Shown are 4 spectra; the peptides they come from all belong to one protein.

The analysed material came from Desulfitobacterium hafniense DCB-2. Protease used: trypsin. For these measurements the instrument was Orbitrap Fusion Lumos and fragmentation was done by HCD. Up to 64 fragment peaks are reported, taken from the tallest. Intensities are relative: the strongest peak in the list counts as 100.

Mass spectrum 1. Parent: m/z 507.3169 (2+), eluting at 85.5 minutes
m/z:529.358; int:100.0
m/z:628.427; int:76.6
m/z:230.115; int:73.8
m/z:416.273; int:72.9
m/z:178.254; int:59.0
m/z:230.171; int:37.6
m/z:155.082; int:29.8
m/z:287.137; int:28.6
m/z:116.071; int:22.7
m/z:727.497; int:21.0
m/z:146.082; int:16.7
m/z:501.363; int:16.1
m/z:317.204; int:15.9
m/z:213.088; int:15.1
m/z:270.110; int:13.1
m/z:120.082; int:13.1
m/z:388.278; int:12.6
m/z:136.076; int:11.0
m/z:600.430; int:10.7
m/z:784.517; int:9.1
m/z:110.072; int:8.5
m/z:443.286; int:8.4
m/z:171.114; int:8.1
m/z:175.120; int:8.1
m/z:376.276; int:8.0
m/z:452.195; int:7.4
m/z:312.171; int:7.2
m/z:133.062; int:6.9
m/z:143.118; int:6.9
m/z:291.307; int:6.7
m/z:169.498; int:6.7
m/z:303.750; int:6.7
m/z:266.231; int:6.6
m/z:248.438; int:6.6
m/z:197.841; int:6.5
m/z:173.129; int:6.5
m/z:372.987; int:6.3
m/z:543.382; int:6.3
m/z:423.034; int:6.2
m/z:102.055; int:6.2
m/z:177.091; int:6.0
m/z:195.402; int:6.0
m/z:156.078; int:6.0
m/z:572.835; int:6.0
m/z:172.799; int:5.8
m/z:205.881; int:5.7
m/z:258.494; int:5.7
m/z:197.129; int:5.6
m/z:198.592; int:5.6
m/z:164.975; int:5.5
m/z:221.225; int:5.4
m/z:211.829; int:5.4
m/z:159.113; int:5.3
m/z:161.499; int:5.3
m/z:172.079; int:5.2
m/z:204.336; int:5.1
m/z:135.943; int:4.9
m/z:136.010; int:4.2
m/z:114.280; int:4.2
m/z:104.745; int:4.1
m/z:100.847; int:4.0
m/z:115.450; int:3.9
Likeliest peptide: (tmt)-SVIVVGPN (99%)
Fragment assignments: 133.062 [y1], 230.115 [y2], 287.137 [y3], 317.204 [b1], 416.273 [b2], 529.358 [b3], 628.427 [b4], 727.497 [b5], 784.517 [b6], 213.088 [y2-NH3], 270.110 [y3-NH3], 388.278 [a2], 501.363 [a3], 600.430 [a4], 155.082 [int GP], 230.171 [cleaved tag]

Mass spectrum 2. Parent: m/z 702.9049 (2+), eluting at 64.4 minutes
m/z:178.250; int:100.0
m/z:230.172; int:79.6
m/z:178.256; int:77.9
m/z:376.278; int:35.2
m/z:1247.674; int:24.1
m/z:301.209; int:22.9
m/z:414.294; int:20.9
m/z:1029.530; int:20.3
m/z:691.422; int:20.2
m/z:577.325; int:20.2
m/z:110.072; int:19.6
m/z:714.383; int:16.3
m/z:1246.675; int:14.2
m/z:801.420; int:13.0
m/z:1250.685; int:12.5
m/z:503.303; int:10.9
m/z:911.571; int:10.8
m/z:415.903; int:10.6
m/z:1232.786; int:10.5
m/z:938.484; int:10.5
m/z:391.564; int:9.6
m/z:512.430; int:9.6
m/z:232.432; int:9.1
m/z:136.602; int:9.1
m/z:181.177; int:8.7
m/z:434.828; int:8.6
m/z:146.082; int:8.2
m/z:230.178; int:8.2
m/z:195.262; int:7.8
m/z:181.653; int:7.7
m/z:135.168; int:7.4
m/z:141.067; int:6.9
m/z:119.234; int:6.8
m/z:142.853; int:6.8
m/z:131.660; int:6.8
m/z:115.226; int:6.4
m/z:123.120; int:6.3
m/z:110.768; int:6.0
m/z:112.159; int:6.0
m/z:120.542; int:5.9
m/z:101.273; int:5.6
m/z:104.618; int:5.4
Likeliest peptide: (tmt)-ALM(diox)HSLDK(tmt) (90%)
Fragment assignments: 376.278 [y1], 691.422 [y4], 301.209 [b1], 414.294 [b2], 577.325 [b3], 714.383 [b4], 801.420 [b5], 1029.530 [b7], 110.072 [H immonium], 230.172 [cleaved tag]

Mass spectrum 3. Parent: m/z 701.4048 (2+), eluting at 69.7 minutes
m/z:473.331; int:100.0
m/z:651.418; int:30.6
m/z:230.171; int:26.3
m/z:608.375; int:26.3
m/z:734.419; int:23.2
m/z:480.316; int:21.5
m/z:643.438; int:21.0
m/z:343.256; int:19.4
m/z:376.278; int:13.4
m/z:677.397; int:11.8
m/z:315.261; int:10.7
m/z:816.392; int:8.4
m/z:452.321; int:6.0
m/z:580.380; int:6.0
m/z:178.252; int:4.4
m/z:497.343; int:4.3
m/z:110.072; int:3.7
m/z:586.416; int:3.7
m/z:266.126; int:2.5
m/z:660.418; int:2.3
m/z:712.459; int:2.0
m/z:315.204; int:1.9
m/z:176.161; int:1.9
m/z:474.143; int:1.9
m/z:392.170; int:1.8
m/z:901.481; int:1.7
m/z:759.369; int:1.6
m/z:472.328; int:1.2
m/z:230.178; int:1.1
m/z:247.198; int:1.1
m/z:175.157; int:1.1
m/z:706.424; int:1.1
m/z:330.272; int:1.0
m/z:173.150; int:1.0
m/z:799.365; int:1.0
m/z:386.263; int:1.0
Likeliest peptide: (tmt)-LHQC(triox)GLPK(tmt) (90%)
Fragment assignments: 376.278 [y1], 473.331 [y2], 586.416 [y3], 643.438 [y4], 343.256 [b1], 480.316 [b2], 608.375 [b3], 759.369 [b4], 816.392 [b5], 799.365 [b5-NH3], 315.261 [a1], 452.321 [a2], 580.380 [a3], 266.126 [int HQ], 474.143 [int HQC(triox)G], 110.072 [H immonium], 230.171 [cleaved tag]

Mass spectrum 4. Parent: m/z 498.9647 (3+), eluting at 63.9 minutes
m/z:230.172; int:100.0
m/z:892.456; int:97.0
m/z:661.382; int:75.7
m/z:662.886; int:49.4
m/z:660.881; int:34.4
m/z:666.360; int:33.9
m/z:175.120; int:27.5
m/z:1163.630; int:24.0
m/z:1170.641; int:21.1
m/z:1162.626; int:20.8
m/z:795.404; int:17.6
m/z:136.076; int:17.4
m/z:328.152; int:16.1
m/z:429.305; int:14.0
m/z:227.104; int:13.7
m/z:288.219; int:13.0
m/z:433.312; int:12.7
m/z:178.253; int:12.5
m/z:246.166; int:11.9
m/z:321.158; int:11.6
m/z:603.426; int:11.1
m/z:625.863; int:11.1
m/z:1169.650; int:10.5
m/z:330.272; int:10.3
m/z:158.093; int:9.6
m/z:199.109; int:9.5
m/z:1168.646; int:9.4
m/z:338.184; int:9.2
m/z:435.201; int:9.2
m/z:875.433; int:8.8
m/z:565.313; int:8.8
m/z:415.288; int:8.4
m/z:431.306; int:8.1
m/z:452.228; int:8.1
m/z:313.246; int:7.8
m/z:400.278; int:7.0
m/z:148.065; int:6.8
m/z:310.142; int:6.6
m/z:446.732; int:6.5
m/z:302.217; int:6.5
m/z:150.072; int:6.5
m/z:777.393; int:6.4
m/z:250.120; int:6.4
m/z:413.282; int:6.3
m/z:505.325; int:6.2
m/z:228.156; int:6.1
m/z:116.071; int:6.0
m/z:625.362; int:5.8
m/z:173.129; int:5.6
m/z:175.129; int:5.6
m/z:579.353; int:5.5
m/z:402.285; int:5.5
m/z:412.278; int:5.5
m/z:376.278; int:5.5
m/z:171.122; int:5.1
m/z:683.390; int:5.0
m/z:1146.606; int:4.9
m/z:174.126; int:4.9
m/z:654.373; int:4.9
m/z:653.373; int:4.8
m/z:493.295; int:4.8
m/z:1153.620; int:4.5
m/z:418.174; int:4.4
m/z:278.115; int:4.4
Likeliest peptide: (tmt)-K(tmt)P(ox)ETINYR (90%)
Fragment assignments: 175.120 [y1], 338.184 [y2], 452.228 [y3], 565.313 [y4], 666.360 [y5], 795.404 [y6], 579.353 [b6²⁺], 660.881 [b7²⁺], 158.093 [y1-NH3], 321.158 [y2-NH3], 435.201 [y3-NH3], 777.393 [y6-H2O], 136.076 [Y immonium], 230.172 [cleaved tag]

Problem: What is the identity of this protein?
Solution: DNA-directed RNA polymerase subunit beta' (rpoC, Q250N9).

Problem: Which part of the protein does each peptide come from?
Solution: KPETINYR (36-43), SVIVVGPN (348-355), LHQCGLPK (358-365), ALMHSLDK (677-684).

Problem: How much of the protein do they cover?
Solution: 32 of 1161 residues (3%).